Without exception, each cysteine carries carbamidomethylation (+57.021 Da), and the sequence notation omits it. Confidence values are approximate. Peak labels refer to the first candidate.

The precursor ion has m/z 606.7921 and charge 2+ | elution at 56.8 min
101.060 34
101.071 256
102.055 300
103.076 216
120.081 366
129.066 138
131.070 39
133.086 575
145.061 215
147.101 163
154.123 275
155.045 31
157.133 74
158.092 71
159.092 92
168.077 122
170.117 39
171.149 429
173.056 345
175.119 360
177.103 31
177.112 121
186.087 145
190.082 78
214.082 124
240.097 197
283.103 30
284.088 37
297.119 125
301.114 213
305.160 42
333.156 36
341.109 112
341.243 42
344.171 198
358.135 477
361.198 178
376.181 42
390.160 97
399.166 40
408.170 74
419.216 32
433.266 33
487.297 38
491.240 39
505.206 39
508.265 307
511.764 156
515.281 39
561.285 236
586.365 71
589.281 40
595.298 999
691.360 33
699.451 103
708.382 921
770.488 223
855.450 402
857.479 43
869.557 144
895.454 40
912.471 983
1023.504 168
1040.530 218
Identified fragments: 175.119: y1 +R | 361.198: y2 +W | 508.265: y3 +F | 595.298: y4 +S | 708.382: y5 +L | 855.450: y6 +F | 912.471: y7 +G | 1040.530: y8 +Q | 173.056: b1 +(carb)-E | 301.114: b2 +Q | 358.135: b3 +G | 505.206: b4 +F | 158.092: y1-NH3 | 344.171: y2-NH3 | 491.240: y3-NH3 | 691.360: y5-NH3 | 1023.504: y8-NH3 | 511.764: y8-H2O(2+) | 283.103: b2-H2O | 284.088: b2-NH3 | 341.109: b3-NH3 | 145.061: a1 | 186.087: int QG | 333.156: int QGF | 101.071: Q immonium | 102.055: E immonium | 120.081: F immonium | 159.092: W immonium
Peptide: (carb)-EQGFLSFWR
Probability: 90%
Modified residues: carbamylation on the N-terminus; Chemical formula: C57H77N15O15; Monoisotopic mass: 1211.5724 Da; Error: -2.2 ppm; Intensity explained: 65%; Bonds covered: 8 of 8; Protein match: ADP/ATP translocase 1 (Slc25a4, P48962); Protein positions: 64-72; Precursor neutral mass: 1211.570 Da; Order not fixed by the main ion series: none

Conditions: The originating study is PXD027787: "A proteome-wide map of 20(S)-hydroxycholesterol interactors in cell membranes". The sample was sourced from Mus musculus. Sample details: strain: NIH3T3; material: cell lysate; extract: biotinylated 20(S)-hydroxycholesterol probe pulldown. Enzymatic digestion was performed using trypsin. MS2 fragmentation method: HCD.